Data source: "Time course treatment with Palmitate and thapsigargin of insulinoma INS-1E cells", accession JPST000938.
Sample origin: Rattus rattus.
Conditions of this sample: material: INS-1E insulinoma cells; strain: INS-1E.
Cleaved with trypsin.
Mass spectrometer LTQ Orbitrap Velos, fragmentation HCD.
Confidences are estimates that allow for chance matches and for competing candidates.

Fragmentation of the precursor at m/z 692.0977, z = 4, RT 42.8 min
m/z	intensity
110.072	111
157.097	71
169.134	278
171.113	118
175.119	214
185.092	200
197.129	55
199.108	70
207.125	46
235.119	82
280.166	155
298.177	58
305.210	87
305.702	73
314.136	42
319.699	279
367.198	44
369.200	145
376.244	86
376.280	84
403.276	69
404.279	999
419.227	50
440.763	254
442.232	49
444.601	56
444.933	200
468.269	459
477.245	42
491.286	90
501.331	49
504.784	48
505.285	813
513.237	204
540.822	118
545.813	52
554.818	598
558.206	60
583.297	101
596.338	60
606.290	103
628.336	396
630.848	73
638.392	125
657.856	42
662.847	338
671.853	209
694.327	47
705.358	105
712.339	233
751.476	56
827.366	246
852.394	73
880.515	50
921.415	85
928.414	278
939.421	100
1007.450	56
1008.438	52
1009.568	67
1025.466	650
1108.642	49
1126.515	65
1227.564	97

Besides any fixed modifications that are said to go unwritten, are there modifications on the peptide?
Yes, this peptide carries an iTRAQ 8-plex tag on the N-terminus and oxidation on M8.

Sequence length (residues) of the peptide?
22 amino acid residues.

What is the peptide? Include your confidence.
[iTRAQ8plex]-VPHLEEVM[Oxidation]SPVTTPTDEDVGHR, confident

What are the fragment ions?
110.072 imm(H), 157.097 internal-VG, 169.134 internal-PV-CO, 171.113 internal-TP-CO, 175.119 y1, 185.092 internal-SP, 197.129 internal-PV, 199.108 internal-TP, 207.125 internal-PH-CO, 235.119 internal-PH, 280.166 internal-PVT-H2O, 298.177 internal-PVT, 305.210 intact tag, 314.136 internal-PTD, 319.699 b3^2+, 369.200 y3, 376.244 b4^2+, 404.279 b1, 440.763 b5^2+, 468.269 y4, 477.245 internal-PHLE, 501.331 b2, 505.285 b6^2+, 513.237 y9^2+, 545.813 b7-H2O^2+, 554.818 b7^2+, 558.206 internal-PTDED, 583.297 y5, 606.290 internal-PHLEE, 628.336 b8^2+, 638.392 b3, 662.847 b9-H2O^2+, 671.853 b9^2+, 694.327 y6-H2O, 705.358 internal-PHLEEV, 712.339 y6, 751.476 b4, 827.366 y7, 880.515 b5, 928.414 y8, 1007.450 y9-H2O, 1008.438 y9-NH3, 1009.568 b6, 1025.466 y9, 1108.642 b7, 1126.515 y10, 1227.564 y11

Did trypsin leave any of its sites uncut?
Count: 0.